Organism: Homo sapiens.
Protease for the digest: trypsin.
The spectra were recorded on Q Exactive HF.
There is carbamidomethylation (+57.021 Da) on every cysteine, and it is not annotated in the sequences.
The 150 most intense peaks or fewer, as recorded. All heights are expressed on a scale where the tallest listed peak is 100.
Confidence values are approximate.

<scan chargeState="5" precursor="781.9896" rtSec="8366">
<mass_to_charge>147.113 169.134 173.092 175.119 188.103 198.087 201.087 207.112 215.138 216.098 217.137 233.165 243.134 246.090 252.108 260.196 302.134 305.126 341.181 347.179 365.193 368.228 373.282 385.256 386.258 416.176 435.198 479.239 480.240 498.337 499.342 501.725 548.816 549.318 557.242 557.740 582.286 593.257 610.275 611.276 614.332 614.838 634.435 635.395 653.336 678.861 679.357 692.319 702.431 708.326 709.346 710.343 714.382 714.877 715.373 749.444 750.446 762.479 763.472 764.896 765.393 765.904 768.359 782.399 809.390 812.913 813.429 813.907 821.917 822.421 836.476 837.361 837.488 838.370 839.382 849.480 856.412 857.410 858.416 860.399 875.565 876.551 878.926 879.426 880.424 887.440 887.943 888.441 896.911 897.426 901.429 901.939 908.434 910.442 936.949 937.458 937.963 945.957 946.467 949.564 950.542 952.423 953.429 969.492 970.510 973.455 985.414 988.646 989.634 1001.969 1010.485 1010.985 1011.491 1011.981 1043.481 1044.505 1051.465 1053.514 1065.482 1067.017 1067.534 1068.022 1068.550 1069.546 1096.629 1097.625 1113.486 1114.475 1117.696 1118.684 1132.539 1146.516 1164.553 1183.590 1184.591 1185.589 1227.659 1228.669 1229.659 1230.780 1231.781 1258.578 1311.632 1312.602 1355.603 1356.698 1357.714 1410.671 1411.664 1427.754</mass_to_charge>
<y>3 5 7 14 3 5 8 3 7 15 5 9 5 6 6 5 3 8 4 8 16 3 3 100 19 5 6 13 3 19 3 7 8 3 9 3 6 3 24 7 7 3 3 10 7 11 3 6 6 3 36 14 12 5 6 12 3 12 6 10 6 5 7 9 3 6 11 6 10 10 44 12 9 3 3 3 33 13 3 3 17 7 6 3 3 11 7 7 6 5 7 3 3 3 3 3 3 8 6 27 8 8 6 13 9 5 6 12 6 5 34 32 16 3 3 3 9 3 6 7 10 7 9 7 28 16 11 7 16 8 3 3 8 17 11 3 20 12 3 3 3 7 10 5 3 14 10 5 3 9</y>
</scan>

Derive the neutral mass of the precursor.
The value is 3904.912 Da, the product of (m/z − 1.00728) and 5.

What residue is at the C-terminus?
R (arginine).

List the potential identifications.
NLHNMVFIVDPAHETTAELMNTAEMFLSNHIPLR
Reliability: secure, 99%

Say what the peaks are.
175.119 y1; 385.256 y3; 498.337 y4; 635.395 y5; 749.444 y6; 836.476 y7; 949.564 y8; 1096.629 y9; 548.816 y9++; 1227.659 y10; 614.332 y10++; 1356.698 y11; 678.861 y11++; 1427.754 y12; 714.382 y12++; 764.896 y13++; 821.917 y14++; 887.440 y15++; 908.434 y24+++; 365.193 b3; 479.239 b4; 610.275 b5; 709.346 b6; 856.412 b7; 969.492 b8; 1183.590 b10; 809.390 b14++; 910.442 b16++; 945.957 b17++; 1010.485 b18++; 1067.017 b19++; 1132.539 b20++; 368.228 y3-NH3; 812.913 y14-H2O++; 878.926 y15-NH3++; 1410.671 y25-H2O++; 347.179 b3-H2O; 593.257 b5-NH3; 692.319 b6-NH3; 839.382 b7-NH3; 901.429 b16-H2O++; 936.949 b17-H2O++; 1001.969 b18-NH3++; 173.092 internal TA; 188.103 internal NT-CO; 198.087 internal NT-H2O; 201.087 internal AE; 215.138 internal EL-CO; 216.098 internal NT; 243.134 internal EL; 246.090 internal NM; 252.108 internal HN; 302.134 internal TAE; 416.176 internal NTAE; 435.198 internal PAHE; 386.258 y3 isotope; 480.240 b4 isotope; 499.342 y4 isotope; 549.318 y9++ isotope; 611.276 b5 isotope; 614.838 y10++ isotope; 679.357 y11++ isotope; 710.343 b6 isotope; 714.877 y12++ isotope; 715.373 y12++ 2nd isotope; 750.446 y6 isotope; 765.393 y13++ isotope; 822.421 y14++ isotope; 857.410 b7 isotope; 858.416 b7 2nd isotope; 879.426 y15-NH3++ isotope; 887.943 y15++ isotope; 888.441 y15++ 2nd isotope; 937.458 b17-H2O++ isotope; 937.963 b17-H2O++ 2nd isotope; 1010.985 b18++ isotope; 1011.491 b18++ 2nd isotope; 1097.625 y9 isotope; 1184.591 b10 isotope; 1185.589 b10 2nd isotope; 1228.669 y10 isotope

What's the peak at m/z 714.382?
You are looking at y12++ at m/z 714.382, which corresponds to the last 12 residues (AEMFLSNHIPLR), charge 2+.